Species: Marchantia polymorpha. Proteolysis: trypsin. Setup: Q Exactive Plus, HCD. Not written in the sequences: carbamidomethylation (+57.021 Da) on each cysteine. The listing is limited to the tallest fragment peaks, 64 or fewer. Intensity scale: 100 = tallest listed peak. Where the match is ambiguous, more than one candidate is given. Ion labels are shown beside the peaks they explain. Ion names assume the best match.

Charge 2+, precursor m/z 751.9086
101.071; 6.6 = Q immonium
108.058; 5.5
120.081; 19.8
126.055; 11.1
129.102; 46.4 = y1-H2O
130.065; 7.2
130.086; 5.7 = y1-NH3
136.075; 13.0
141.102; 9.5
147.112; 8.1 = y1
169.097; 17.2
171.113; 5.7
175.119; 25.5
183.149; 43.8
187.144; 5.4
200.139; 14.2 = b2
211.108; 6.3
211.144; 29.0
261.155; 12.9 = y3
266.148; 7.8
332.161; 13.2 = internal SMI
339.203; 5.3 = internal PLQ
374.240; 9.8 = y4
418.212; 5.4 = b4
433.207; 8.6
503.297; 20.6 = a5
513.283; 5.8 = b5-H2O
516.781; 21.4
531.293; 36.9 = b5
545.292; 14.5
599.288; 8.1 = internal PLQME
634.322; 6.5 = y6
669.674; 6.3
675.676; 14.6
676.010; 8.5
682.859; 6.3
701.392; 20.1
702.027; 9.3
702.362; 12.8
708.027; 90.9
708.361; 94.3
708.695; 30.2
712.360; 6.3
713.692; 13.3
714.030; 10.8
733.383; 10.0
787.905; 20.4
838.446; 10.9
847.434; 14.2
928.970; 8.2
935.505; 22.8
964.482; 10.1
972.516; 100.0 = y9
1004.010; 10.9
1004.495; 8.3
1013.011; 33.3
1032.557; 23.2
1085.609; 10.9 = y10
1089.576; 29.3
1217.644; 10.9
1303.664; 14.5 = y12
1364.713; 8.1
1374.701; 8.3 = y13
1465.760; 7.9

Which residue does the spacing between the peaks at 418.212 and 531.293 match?
The observed gap, 113.081, agrees with the residue mass of leucine or isoleucine (L/I), 113.084.

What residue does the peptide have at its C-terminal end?
Lysine [K].

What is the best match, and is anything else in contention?
KASMIPLQMELGGK
Conf.: 99%